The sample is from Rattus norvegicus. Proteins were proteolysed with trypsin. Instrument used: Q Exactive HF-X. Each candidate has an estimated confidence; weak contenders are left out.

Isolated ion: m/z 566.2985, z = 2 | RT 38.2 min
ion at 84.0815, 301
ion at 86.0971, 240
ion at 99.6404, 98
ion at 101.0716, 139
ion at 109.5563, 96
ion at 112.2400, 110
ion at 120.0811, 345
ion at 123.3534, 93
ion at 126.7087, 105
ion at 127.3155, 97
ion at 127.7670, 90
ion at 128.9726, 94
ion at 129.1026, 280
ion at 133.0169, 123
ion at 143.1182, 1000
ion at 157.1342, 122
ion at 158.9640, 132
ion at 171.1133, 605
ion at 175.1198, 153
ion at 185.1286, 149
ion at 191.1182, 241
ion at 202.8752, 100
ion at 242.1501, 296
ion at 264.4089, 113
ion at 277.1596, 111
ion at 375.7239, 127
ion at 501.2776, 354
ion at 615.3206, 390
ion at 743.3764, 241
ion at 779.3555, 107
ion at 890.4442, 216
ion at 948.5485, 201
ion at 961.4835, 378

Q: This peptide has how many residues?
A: 10 residues long.

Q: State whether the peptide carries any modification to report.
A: Negative.

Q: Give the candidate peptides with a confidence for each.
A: AVAFQNPQTR - 0.99

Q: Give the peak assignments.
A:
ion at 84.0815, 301 [?]
ion at 86.0971, 240 [?]
ion at 99.6404, 98 [?]
ion at 101.0716, 139 [immonium Q]
ion at 109.5563, 96 [?]
ion at 112.2400, 110 [?]
ion at 120.0811, 345 [immonium F]
ion at 123.3534, 93 [?]
ion at 126.7087, 105 [?]
ion at 127.3155, 97 [?]
ion at 127.7670, 90 [?]
ion at 128.9726, 94 [?]
ion at 129.1026, 280 [?]
ion at 133.0169, 123 [?]
ion at 143.1182, 1000 [a2]
ion at 157.1342, 122 [?]
ion at 158.9640, 132 [?]
ion at 171.1133, 605 [b2]
ion at 175.1198, 153 [y1]
ion at 185.1286, 149 [?]
ion at 191.1182, 241 [?]
ion at 202.8752, 100 [?]
ion at 242.1501, 296 [b3]
ion at 264.4089, 113 [?]
ion at 277.1596, 111 [?]
ion at 375.7239, 127 [?]
ion at 501.2776, 354 [y4]
ion at 615.3206, 390 [y5]
ion at 743.3764, 241 [y6]
ion at 779.3555, 107 [?]
ion at 890.4442, 216 [y7]
ion at 948.5485, 201 [?]
ion at 961.4835, 378 [y8]

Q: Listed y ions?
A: y1, y4, y5, y6, y7 and y8.